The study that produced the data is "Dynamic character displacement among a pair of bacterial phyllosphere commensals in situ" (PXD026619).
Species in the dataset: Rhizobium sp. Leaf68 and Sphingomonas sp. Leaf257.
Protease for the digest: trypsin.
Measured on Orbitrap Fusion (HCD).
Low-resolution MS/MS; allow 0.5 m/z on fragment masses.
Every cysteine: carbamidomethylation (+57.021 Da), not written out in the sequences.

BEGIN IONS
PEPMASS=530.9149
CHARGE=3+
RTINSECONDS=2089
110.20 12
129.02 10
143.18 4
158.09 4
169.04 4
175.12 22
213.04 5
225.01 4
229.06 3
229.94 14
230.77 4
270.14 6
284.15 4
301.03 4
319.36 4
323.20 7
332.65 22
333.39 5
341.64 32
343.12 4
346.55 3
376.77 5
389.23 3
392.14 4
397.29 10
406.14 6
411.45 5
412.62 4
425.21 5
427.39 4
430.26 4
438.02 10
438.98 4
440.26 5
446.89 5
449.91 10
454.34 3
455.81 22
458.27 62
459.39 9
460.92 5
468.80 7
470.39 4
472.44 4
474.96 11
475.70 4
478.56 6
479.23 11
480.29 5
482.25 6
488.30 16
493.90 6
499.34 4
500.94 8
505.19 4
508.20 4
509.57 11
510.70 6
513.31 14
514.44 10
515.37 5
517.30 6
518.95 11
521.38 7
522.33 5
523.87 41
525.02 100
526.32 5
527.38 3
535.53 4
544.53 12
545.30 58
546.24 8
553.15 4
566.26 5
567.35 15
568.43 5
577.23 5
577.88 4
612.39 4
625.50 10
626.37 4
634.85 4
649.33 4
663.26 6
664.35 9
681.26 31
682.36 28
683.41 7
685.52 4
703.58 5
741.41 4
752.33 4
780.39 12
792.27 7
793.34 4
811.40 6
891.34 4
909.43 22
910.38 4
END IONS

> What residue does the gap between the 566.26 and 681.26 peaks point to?
The match is aspartate (D): gap 115.00, residue mass 115.03.

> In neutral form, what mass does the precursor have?
The expression (m/z − 1.00728) × 3 evaluates to 1589.723 Da.

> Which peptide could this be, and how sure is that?
(pyro)-QGGPDKDVEHSPWR
Certainty: very high

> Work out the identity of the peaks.
175.12  y1
458.27  y3
229.94  y3++
545.30  y4
682.36  y5
811.40  y6
513.31  y8++
634.85  y10++
474.96  y12+++
169.04  b2
323.20  b4
566.26  b6
681.26  b7
780.39  b8
909.43  b9
523.87  b10++
567.35  b11++
440.26  y3-H2O
664.35  y5-H2O
341.64  b7++ or y5++
525.02  precursor-H2O+++
110.20  imm H
459.39  y3 isotope
546.24  y4 isotope

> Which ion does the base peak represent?
Ion: precursor-H2O+++. m/z: 525.02. Corresponds to the whole peptide after loss of water.

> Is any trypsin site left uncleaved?
The peptide has 1, after K6.

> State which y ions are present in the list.
y1, y3, y4, y5, y6, y8, y10 and y12.